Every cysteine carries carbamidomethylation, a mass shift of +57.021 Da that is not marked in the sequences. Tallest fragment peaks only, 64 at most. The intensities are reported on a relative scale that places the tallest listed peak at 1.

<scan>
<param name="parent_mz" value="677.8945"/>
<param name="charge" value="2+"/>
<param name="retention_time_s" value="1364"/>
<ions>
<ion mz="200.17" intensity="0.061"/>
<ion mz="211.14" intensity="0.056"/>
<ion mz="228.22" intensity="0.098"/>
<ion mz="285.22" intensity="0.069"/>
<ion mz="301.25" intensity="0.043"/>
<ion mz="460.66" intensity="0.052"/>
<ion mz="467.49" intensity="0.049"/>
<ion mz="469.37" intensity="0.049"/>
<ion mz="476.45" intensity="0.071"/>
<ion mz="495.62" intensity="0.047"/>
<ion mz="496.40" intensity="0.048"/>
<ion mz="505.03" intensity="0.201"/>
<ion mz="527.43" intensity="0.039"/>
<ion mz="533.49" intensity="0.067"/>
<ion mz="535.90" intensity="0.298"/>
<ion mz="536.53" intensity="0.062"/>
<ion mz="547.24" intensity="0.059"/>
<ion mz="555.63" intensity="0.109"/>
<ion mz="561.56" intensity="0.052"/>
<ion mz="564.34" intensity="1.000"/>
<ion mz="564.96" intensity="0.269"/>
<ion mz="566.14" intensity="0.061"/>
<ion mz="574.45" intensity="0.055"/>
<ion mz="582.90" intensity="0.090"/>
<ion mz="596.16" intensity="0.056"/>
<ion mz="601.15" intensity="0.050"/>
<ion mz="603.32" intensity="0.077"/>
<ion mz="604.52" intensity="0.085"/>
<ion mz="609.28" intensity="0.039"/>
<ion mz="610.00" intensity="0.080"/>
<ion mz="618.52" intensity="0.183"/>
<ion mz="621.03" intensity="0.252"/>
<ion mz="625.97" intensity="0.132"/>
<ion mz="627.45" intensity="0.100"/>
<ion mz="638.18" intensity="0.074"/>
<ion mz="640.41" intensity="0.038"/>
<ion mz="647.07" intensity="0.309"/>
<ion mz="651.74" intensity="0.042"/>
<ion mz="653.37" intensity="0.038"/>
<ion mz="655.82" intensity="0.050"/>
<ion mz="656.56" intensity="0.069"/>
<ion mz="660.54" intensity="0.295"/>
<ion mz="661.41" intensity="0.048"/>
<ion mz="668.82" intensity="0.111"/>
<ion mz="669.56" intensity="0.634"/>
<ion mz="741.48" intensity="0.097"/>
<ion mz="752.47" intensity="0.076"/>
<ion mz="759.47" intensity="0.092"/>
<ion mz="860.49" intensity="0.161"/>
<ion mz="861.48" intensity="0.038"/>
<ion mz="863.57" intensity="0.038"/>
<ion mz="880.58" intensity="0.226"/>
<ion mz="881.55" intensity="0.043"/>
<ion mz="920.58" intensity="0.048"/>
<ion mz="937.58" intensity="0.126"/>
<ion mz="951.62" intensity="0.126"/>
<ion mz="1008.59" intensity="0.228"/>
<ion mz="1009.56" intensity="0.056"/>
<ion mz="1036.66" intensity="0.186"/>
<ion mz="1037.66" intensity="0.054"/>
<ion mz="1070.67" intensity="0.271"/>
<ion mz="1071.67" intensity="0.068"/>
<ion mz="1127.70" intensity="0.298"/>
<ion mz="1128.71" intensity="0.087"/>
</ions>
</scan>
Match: NLGPITRKGVQAT (confidence 99%)
Modified residues: none | Chemical formula: C58H103N19O18 | Mass error: +1.2 ppm | Intensity explained: 53% | Backbone bonds with an ion: 11 of 12 | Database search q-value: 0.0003 | Source protein: Uromodulin (UMOD, P07911) | Taxon: Homo sapiens | Neutral mass: 1353.774 Da | Specificity: one end was not made by the enzyme
Peak identities:
mz,ion
200.17,a2
211.14,b2-NH3
228.22,b2
285.22,b3
301.25,y3-H2O
535.90,y10^2+
564.34,y11^2+
582.90,b11^2+
603.32,y6
618.52,b12^2+
621.03,y12^2+
668.82,parent-H2O^2+
741.48,y7-H2O
752.47,b7
759.47,y7
860.49,y8
861.48,y8 isotope
863.57,b8-NH3
880.58,b8
881.55,b8 isotope
920.58,b9-NH3
937.58,b9
1036.66,b10
1037.66,b10 isotope
1070.67,y10
1071.67,y10 isotope
1127.70,y11
1128.71,y11 isotope

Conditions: Source organism: Homo sapiens. Recorded for this sample: method: Orbitrap Fusion Lumos, chymotrypsin digest, CID. Digestion of the proteins employed chymotrypsin. The spectra were recorded with CID fragmentation. Fragment tolerance: 0.5 m/z.